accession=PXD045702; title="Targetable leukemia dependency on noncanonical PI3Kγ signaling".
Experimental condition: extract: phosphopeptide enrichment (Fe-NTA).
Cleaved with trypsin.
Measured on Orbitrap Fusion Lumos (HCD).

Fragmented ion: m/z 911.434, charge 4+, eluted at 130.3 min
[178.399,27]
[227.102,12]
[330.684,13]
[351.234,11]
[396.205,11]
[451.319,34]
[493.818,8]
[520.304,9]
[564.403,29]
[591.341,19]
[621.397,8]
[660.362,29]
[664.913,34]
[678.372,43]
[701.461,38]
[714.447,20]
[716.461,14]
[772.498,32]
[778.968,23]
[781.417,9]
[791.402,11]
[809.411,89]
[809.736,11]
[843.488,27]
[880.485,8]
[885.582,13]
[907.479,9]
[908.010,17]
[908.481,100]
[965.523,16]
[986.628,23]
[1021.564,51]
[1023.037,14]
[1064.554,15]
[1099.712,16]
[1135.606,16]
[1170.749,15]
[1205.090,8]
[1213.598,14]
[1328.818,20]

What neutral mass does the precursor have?
It comes to 3641.707 Da, via (m/z − 1.00728) × 4.

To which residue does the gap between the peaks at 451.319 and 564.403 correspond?
The observed gap, 113.084, agrees with the residue mass of leucine or isoleucine (L/I), 113.084.

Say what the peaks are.
908.481 b6 | 809.411 b5 | 1021.564 b7 | 678.372 b4 | 701.461 y3 | 664.913 y10++ | 451.319 y1 | 772.498 y4 | 564.403 y2 | 660.362 b4-H2O | 843.488 y13++ | 986.628 y6 | 778.968 y12++ | 1328.818 y10 | 714.447 y11++ | 591.341 b3 | 908.010 y14++ | 965.523 y15++ | 1135.606 b8 | 1099.712 y7 | 1064.554 y17-H3PO4++ | 1170.749 y8 | 1023.037 y16++ | 885.582 y5 | 791.402 b5-H2O | 351.234 y3++ | 520.304 b2 | 781.417 a5 | 493.818 y6++ | 621.397 y9++ | 880.485 a6

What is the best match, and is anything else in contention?
  (tmtpro)-SQASMVINS(ph)DT(ph)DDEEEVSAALTLAHLK(tmtpro)	0.99

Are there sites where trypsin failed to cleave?
It has none.

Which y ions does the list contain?
y1, y2, y3, y4, y5, y6, y7, y8, y9, y10, y11, y12, y13, y14, y15 and y16.

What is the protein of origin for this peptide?
Mediator of DNA damage checkpoint protein 1 (MDC1, Q14676), residues 394 to 420.